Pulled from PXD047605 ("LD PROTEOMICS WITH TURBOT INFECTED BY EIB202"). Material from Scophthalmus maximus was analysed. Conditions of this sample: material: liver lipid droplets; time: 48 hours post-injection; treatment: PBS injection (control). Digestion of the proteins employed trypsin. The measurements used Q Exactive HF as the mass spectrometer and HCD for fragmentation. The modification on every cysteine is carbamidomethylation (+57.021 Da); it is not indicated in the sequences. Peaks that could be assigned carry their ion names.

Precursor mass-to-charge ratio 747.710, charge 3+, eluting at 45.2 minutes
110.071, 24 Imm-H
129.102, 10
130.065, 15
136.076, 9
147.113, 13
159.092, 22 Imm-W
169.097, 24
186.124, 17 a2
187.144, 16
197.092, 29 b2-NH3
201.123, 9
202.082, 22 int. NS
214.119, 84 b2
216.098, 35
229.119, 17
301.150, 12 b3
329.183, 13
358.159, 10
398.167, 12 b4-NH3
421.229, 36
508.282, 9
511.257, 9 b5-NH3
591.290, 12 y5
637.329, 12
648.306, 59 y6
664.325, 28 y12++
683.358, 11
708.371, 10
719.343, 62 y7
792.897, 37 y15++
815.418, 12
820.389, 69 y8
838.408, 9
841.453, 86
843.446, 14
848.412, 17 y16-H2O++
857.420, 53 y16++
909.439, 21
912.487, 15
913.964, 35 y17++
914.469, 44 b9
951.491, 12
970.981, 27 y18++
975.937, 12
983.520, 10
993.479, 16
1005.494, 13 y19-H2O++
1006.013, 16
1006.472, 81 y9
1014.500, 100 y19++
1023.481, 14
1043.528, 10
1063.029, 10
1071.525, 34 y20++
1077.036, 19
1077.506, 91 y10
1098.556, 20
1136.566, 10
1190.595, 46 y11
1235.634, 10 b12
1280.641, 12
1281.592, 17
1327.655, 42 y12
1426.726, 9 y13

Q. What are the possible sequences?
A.
#1 VNSNLESAVHLAWTAGSNNTR, strong
Likely interfering peptide: SQLTGTINVEVDAAPQQNLNK [z=3] - y1 147.11; b2 216.10; b3 329.18; y7 841.45; y8 912.49; y10 1098.56